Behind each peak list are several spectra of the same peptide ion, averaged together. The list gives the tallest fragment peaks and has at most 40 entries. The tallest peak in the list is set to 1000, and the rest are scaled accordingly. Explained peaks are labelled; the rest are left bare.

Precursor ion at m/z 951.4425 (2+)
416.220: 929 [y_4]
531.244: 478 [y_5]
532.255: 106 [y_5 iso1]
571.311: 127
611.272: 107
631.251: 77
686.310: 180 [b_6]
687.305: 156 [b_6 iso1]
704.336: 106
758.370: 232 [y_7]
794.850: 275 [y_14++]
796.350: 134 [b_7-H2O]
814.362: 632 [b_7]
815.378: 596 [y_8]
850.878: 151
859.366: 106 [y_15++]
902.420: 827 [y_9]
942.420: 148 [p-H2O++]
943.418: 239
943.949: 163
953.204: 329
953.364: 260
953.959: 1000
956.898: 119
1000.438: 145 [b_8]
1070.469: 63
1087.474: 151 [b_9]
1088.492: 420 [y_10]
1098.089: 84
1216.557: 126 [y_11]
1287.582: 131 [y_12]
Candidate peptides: {"AIEWDAQWSGNLDPSGR": "very high"}
PTMs: none; Chemical formula: C83H120N24O28; Share of listed intensity explained: 67%; Backbone bonds with an ion: 10 of 16

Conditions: Organism: Zea mays. How were the ions fragmented? By CID.